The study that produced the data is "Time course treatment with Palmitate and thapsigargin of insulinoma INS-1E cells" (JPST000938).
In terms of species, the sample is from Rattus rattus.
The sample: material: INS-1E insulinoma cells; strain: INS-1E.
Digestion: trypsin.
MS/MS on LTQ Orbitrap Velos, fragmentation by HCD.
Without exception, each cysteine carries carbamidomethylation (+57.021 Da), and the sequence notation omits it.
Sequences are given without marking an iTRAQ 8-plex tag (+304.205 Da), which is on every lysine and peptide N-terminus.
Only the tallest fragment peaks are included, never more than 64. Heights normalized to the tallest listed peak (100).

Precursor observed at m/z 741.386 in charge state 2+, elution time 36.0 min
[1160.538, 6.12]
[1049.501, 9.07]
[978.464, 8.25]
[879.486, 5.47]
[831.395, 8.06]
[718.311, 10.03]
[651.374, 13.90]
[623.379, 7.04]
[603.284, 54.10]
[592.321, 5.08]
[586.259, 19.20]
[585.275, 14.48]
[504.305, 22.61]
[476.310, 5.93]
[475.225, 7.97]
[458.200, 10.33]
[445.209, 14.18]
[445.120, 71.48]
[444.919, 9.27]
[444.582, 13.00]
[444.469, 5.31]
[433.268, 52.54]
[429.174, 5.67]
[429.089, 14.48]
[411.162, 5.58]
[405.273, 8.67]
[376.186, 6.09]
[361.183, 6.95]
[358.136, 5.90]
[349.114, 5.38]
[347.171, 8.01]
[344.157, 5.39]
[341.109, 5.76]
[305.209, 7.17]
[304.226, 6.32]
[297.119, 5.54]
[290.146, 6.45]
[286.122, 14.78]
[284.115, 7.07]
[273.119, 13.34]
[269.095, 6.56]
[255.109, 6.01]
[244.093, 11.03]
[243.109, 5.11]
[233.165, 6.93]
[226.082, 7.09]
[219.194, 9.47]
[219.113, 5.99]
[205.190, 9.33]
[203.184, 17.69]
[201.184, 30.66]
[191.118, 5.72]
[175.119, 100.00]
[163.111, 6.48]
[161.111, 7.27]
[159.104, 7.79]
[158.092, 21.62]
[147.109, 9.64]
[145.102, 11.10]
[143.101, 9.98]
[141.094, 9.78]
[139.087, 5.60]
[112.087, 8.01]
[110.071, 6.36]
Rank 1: QAFLDQNADR [0.99]
PTMs: only the fixed ones
Matched intensity: 56%
Bond coverage: 9 of 9
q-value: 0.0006
Measured neutral mass: 1480.757 Da
Fragment matches:
112.087 → imm R-NH3
158.092 → y1-NH3
175.119 → y1
191.118 → internal-AF-CO
219.113 → internal-AF
243.109 → internal-QN
244.093 → internal-DQ
273.119 → y2-NH3
290.146 → y2
305.209 → cleaved tag
344.157 → y3-NH3
358.136 → internal-DQN
361.183 → y3
376.186 → internal-FLD
405.273 → a1
429.174 → internal-DQNA
433.268 → b1
458.200 → y4-NH3
475.225 → y4
476.310 → a2
504.305 → b2
585.275 → y5-H2O
586.259 → y5-NH3
603.284 → y5
623.379 → a3
651.374 → b3
718.311 → y6
831.395 → y7
879.486 → b5
978.464 → y8
1049.501 → y9